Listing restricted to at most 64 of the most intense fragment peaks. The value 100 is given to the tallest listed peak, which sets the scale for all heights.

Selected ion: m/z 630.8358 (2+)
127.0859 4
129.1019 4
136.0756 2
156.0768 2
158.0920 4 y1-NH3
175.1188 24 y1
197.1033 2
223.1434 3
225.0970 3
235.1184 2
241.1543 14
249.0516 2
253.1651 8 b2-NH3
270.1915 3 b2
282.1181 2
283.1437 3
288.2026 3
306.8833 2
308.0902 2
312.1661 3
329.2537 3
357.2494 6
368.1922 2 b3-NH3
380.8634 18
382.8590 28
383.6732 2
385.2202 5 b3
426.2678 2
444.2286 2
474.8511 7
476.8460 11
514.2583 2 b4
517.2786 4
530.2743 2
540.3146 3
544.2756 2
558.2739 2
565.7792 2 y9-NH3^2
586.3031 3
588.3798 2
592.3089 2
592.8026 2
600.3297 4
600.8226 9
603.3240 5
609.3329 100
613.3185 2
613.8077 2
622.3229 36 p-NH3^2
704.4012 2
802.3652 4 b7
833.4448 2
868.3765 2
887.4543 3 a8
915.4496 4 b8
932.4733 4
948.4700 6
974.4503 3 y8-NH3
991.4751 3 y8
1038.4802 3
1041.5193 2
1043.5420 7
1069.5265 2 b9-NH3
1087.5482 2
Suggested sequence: LRDENSSLK[Carbamyl]R (90%)
Modifications: carbamylation on K9; Molecular formula: C50H89N19O19; Monoisotopic mass: 1259.6582 Da; Intensity explained: 25%; Bond coverage: 6 of 9

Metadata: The digest was prepared with trypsin.